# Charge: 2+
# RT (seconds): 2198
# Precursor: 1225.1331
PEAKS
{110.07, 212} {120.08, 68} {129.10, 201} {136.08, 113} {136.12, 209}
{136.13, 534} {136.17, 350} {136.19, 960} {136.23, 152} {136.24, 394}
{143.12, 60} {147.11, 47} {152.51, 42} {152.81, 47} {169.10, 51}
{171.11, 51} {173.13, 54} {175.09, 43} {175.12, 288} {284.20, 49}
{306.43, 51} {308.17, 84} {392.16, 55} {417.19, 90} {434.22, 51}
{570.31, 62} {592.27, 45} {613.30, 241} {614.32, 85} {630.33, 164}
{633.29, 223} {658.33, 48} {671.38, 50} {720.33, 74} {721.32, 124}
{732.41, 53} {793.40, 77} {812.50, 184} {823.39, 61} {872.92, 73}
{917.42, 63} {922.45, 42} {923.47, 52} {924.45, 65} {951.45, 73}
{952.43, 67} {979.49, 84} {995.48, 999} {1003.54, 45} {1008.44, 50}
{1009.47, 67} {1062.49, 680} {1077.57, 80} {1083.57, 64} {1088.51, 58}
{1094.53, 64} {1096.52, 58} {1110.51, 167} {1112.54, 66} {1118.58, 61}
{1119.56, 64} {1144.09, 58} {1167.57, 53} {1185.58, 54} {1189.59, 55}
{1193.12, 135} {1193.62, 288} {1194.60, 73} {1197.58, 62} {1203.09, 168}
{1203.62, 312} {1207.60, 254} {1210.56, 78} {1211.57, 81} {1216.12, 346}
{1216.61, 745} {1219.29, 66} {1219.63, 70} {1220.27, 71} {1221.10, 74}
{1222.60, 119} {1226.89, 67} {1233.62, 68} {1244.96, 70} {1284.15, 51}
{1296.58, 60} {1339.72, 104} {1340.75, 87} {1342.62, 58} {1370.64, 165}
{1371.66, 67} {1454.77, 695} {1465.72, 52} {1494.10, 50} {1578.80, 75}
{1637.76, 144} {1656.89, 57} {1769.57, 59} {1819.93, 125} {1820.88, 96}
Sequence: LLGLTGTRPMIGEDAMYPVGW[Oxidation]R, 90%
PTMs: oxidation on W21
Precursor mass error: +9.1 ppm
Share of listed intensity explained: 34%
Cleavages seen: 10 of 21
Taxon: Nitratidesulfovibrio vulgaris
Neutral mass: 2448.252 Da
Peak labels: 136.08 -> Imm-Y, 175.12 -> y1, 284.20 -> b3, 392.16 -> internal MYP, 417.19 -> y3-NH3, 434.22 -> y3, 613.30 -> y5-NH3, 630.33 -> y5, 793.40 -> y6, 812.50 -> b8, 924.45 -> y7, 995.48 -> y8, 1110.51 -> y9, 1216.12 -> parent-H2O++, 1216.61 -> parent-NH3++, 1296.58 -> y11, 1339.72 -> b13, 1454.77 -> b14, 1637.76 -> y14, 1819.93 -> b17

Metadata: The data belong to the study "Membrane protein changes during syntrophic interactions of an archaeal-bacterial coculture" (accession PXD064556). The study's record names Nitratidesulfovibrio vulgaris str. Hildenborough and Methanococcus maripaludis S2. The sample: material: whole cells; medium: CCMA medium, anaerobic, 37 °C; time: stationary phase. Proteins were cut into peptides with trypsin. How were the spectra acquired? On Orbitrap Exploris 480, using HCD.